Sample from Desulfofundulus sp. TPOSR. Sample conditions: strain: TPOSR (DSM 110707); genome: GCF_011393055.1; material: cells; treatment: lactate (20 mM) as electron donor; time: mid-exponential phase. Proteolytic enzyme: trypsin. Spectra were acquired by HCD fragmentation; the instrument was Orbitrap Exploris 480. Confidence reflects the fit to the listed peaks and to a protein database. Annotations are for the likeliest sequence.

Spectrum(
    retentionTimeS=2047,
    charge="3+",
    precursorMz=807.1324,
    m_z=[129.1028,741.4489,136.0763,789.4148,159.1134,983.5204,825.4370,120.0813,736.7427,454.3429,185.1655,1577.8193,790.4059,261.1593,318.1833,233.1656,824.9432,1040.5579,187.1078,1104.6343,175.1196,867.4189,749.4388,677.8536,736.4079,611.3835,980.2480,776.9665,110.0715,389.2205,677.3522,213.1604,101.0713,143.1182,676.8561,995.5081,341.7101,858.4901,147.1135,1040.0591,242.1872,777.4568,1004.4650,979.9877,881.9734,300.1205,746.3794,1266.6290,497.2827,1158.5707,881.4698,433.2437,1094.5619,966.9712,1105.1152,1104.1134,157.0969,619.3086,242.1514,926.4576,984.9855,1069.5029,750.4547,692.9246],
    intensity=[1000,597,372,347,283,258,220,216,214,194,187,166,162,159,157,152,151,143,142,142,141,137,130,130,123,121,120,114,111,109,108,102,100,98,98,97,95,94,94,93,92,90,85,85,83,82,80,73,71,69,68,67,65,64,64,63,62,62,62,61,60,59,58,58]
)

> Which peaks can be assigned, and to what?
147.11 [y1+ +K] | 433.24 [y4+ +SAQ] | 619.31 [y6+ +GE] | 867.42 [y8+ +TF] | 995.51 [y9+ +K] | 1266.63 [y12+ +GDV] | 1577.82 [y15+ +PLT] | 789.41 [y15++] | 824.94 [y16++ +A] | 881.47 [y17++ +I] | 983.52 [y19++ +GF] | 1040.06 [y20++ +I] | 1104.11 [y21++ +K] | 736.41 [y21+++] | 213.16 [b2+ +VI] | 454.34 [b4+ +KI] | 776.97 [b15++] | 129.10 [y1-H2O+] | 185.17 [a2+] | 318.18 [internal IGF] | 389.22 [internal GFIA] | 101.07 [Imm-Q] | 120.08 [Imm-F] | 736.74 [y21+++ iso1] | 881.97 [y17++ iso1] | 1040.56 [y20++ iso1]

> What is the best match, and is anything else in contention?
VIKIGFIAPLTGDVKTFGESAQK
Estimated probability: 0.99
Other contenders: none in contention